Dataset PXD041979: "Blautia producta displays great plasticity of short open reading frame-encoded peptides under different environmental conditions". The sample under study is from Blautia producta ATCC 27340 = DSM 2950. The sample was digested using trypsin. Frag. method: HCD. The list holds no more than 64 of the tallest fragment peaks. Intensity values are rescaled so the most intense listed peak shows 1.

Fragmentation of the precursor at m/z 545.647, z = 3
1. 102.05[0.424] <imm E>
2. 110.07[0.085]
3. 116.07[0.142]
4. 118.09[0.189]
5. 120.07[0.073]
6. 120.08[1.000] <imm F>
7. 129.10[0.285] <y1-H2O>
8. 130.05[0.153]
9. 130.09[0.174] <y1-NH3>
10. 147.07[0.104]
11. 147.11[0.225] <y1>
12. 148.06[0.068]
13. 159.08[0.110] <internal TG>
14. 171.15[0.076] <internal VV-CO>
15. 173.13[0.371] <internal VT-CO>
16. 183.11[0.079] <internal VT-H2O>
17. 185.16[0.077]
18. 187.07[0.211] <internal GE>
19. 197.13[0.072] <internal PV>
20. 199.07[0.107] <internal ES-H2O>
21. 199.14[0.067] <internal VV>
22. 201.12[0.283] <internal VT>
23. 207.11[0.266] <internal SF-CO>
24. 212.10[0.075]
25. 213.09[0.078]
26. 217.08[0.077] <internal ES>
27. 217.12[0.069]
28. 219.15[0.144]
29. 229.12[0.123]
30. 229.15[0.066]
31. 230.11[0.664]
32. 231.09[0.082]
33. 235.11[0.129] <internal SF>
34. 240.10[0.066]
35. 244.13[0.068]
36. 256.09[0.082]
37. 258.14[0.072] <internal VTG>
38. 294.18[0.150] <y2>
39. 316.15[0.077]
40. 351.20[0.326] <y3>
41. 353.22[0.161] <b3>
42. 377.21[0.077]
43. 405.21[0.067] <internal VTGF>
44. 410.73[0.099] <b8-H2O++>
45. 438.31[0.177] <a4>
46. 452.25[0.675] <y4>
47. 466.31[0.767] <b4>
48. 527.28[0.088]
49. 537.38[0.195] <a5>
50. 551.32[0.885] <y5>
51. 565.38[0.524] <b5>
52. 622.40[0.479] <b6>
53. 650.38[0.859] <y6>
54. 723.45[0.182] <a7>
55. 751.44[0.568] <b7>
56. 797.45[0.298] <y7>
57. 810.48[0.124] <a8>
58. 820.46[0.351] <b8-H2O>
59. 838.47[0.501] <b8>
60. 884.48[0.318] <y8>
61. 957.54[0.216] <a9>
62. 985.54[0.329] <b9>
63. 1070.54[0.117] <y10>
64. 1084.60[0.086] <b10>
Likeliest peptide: RPVLVGESFVVTGFK
Match confidence: 99%
Other candidates: none
PTMs: none; Molecular formula: C77H123N19O20; Intensity explained: 82%; Cleavages seen: 12 of 14; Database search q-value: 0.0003; Order not fixed by the main ion series: R1-V3